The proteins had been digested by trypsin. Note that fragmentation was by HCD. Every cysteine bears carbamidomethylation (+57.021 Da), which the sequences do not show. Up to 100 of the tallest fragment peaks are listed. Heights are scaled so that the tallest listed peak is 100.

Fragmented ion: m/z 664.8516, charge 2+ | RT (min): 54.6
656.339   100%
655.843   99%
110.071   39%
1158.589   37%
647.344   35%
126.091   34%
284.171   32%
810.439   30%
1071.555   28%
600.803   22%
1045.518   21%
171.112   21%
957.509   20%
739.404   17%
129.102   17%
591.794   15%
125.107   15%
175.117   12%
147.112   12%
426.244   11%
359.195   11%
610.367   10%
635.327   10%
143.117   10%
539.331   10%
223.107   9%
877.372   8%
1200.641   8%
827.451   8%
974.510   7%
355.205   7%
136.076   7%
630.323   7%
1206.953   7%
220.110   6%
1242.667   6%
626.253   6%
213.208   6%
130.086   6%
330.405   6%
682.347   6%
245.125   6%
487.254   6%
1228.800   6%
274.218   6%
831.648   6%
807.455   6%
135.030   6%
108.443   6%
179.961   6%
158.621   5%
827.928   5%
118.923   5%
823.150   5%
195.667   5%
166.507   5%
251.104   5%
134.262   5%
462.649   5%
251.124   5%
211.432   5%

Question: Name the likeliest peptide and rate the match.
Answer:
1. (ac)-KSNFAEALAAHK - 0.99

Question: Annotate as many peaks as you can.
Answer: 147.112: y1+; 284.171: y2+; 355.205: y3+; 426.244: y4+; 539.331: y5+; 610.367: y6+; 739.404: y7+; 810.439: y8+; 957.509: y9+; 1071.555: y10+; 1158.589: y11+; 171.112: b1+; 1045.518: b10+; 591.794: b11++; 129.102: y1-H2O+; 130.086: y1-NH3+; 143.117: a1+; 655.843: precursor-H2O++; 656.339: precursor-NH3++; 110.071: imm H